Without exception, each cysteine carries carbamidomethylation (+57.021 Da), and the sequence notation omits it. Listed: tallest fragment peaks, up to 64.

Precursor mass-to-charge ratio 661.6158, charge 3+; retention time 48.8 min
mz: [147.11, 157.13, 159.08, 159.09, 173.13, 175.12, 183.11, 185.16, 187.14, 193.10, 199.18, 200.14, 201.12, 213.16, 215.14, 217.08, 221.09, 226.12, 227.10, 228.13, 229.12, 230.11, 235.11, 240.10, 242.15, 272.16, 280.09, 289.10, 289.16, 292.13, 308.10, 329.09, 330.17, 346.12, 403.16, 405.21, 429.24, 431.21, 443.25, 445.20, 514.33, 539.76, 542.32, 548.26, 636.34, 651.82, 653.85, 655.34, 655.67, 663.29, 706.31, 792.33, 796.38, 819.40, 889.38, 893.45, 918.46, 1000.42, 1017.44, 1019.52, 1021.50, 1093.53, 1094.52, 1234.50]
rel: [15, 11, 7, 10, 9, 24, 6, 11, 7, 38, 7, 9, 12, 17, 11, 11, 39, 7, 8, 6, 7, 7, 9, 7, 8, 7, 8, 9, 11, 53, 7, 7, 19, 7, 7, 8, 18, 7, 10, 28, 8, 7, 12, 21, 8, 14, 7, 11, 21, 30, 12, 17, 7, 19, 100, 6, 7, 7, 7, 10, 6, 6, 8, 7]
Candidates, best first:
* GYALSEQGCQPEDCVNR | 99%
Chemical formula: C79H123N25O31S2; Calculated mass: 1981.8258 Da; Mass error: -0.1 ppm; Share of listed intensity explained: 56%; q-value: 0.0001; Species: Giardia intestinalis; Observed mass: 1981.826 Da; Residues whose order the peaks leave open: G1-Y2, S5-Q7, G8-C9, C14-V15
Peaks accounted for: [(173.13, "internal LS-CO"), (175.12, "y1"), (183.11, "internal LS-H2O"), (193.10, "a2"), (201.12, "internal LS"), (217.08, "internal SE"), (221.09, "b2"), (226.12, "internal QP"), (227.10, "internal PE"), (235.11, "internal YA"), (289.10, "internal CQ"), (289.16, "y2"), (292.13, "b3"), (330.17, "internal LSE"), (346.12, "internal QGC"), (405.21, "b4"), (445.20, "y7²⁺"), (548.26, "y4"), (663.29, "y5"), (792.33, "y6"), (889.38, "y7"), (1000.42, "y8-NH3"), (1017.44, "y8"), (1234.50, "y10")]
Looks chimeric with: WDTVIDNSSQR, charge 2, m/z 660.81; its peaks: b3 403.16, y6 706.31, y7 819.40, y8 918.46

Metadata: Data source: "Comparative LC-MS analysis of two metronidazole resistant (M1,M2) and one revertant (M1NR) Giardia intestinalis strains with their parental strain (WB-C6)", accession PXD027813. The analysed material came from Giardia lamblia ATCC 50803. Trophozoites grown to 80% confluence in TYI-S-33, PBS-washed pellets lysed in octyl glucopyranoside/6 M urea, reduced, alkylated, on-filter trypsin digest; label-free 150 min C18 reversed-phase gradient on Q Exactive Plus Orbitrap. Sample details: material: trophozoite cells; medium: TYI-S-33; strain: WB-C6; genotype: parental, metronidazole sensitive. Protein cleavage by trypsin. MS2 spectra: HCD, acquired on Q Exactive Plus.